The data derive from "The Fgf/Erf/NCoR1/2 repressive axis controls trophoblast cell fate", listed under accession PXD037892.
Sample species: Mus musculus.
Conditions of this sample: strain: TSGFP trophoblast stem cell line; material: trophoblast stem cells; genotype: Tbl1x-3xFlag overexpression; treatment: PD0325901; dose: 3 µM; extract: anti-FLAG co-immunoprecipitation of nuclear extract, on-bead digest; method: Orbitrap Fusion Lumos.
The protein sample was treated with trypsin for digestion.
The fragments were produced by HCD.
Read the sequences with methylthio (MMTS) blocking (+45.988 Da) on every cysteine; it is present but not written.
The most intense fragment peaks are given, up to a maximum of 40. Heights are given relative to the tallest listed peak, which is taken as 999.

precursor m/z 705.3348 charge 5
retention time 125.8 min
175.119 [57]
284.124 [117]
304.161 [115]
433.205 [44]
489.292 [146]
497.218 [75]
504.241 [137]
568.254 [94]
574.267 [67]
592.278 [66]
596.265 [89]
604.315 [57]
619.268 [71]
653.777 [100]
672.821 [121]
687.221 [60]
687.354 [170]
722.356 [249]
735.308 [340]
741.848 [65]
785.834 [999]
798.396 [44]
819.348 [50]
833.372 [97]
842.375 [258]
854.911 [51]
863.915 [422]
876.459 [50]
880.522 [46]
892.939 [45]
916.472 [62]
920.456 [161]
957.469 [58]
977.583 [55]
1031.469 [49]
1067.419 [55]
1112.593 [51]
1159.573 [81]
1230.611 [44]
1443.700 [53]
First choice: MLN[+0.9840]HAPSVQIHDVPADLLTYDRTDEADAEER, 90%
Modified residues: deamidation on N3; Chemical formula: C149H232N42O55S; Calculated mass: 3521.6369 Da; Explained intensity: 75%; Cleavages seen: 16 of 30; Source protein: Histone deacetylase 3 (Hdac3, O88895); Measured neutral mass: 3521.638 Da
Fragment assignments: 175.119 [y1], 304.161 [y2], 433.205 [y3], 504.241 [y4], 619.268 [y5], 819.348 [y7], 596.265 [y10++], 653.777 [y11++], 735.308 [y12++], 785.834 [y13++], 842.375 [y14++], 497.218 [b4], 568.254 [b5], 672.821 [b12++], 1443.700 [b13], 722.356 [b13++], 863.915 [b16++], 920.456 [b17++], 833.372 [y14-H2O++], 1031.469 [y18-H2O++], 854.911 [b16-H2O++], 284.124 [internal PAD]